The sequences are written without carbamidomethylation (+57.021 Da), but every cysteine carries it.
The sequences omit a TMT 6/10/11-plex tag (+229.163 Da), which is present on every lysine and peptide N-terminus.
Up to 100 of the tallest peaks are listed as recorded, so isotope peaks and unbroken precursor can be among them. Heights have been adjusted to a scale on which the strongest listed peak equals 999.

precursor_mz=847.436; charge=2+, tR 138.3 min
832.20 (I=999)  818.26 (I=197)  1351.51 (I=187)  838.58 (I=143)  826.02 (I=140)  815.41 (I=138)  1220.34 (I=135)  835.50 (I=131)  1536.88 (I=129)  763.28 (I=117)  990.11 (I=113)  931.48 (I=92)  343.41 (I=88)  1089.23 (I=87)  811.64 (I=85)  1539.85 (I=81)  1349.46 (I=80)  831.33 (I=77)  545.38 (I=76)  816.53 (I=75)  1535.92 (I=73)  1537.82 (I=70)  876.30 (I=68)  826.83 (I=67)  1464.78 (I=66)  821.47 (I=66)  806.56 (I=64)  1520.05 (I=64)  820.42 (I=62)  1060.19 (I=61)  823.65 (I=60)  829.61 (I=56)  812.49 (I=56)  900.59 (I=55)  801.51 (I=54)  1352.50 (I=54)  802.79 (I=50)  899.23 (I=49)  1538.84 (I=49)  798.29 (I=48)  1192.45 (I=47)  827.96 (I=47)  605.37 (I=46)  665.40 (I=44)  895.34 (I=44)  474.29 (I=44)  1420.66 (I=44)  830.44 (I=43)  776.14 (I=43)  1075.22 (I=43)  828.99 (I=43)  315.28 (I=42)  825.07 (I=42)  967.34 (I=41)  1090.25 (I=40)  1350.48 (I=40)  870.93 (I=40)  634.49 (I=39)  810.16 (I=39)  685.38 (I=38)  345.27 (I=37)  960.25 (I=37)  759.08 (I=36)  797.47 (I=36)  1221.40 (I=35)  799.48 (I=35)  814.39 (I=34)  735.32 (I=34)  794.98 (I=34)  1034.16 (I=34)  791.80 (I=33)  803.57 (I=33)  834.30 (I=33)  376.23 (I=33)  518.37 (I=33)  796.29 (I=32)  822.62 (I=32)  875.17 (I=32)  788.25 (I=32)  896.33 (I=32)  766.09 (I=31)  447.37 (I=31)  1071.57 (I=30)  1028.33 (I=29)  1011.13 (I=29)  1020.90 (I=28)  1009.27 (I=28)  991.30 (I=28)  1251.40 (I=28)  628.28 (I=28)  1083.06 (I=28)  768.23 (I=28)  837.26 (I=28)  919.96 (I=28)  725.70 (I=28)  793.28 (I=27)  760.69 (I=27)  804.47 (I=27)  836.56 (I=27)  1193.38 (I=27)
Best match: LMCEINVMEAVR (prob. 99%)
PTMs: only the fixed ones; Molecular formula: C68[13C]4H125N18[15N]O21S3; Explained intensity: 25%; Species: Homo sapiens; Residues whose order the peaks leave open: M2-E4, M8-E9, V11-R12
Assigned peaks: 818.26 is y7, 1351.51 is y11, 838.58 is p-H2O^2, 1220.34 is y10 or b8, 763.28 is b4, 990.11 is b6, 931.48 is y8, 343.41 is y6-H2O^2 or b1, 1089.23 is b7, 1349.46 is b9, 876.30 is b5, 1352.50 is y11 iso1, 1420.66 is b10, 1090.25 is b7 iso1, 1350.48 is b9 iso1, 345.27 is y3, 735.32 is a4, 991.30 is b6 iso1

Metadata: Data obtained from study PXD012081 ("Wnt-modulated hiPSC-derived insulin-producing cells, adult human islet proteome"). organism=Homo sapiens. Experimental condition: run type: fraction series; material: hiPSC-derived pancreatic endocrine cells and adult pancreatic islets (mixed in TMT pool); extract: basic pH reversed-phase peptide fraction. The enzyme used for digestion was trypsin. The measurements used Orbitrap Fusion as the mass spectrometer and CID for fragmentation. Expect fragment mass errors of up to 0.5 m/z.